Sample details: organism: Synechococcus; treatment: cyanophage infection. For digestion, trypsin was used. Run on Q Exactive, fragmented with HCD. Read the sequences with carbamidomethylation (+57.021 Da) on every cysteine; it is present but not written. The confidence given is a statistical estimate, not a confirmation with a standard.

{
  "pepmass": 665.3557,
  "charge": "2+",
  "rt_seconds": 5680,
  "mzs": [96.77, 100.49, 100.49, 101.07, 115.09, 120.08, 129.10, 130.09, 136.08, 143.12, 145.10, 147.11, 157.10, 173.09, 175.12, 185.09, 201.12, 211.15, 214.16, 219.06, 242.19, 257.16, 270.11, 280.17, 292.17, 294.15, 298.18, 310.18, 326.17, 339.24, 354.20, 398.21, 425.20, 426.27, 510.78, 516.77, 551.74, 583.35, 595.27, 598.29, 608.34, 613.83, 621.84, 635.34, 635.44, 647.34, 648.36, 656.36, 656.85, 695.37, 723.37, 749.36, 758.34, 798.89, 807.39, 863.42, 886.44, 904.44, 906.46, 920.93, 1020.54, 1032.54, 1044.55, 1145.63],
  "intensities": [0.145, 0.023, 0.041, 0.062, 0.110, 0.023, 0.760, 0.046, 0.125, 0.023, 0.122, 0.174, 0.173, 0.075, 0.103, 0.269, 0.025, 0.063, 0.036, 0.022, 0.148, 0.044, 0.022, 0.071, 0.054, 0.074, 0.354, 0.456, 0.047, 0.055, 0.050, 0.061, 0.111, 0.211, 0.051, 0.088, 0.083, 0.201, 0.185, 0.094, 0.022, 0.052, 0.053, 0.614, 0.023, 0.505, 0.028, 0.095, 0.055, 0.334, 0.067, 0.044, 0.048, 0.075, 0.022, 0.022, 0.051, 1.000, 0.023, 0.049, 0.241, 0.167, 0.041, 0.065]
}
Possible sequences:
1. SPIKPGDPIDYK (99%)
Modifications: none | Error: -0.6 ppm | Share of listed intensity explained: 70% | Bond coverage: 9 of 11 | Order not fixed by the main ion series: G6-D7, P8-I9
Fragment annotation:
147.11,y1
310.18,y2
425.20,y3
635.34,y5
807.39,y7
904.44,y8
1032.54,y9
516.77,y9 2+
1145.63,y10
621.84,y11 2+
185.09,b2
298.18,b3
426.27,b4
695.37,b7
1020.54,b10
510.78,b10 2+
129.10,y1-H2O
130.09,y1-NH3
292.17,y2-H2O
886.44,y8-H2O
280.17,b3-H2O
157.10,a2
211.15,internal PI
242.19,internal IK
270.11,internal PGD
326.17,internal DPI
339.24,internal PIK
595.27,internal PGDPID
608.34,internal PIKPGD
136.08,Y immonium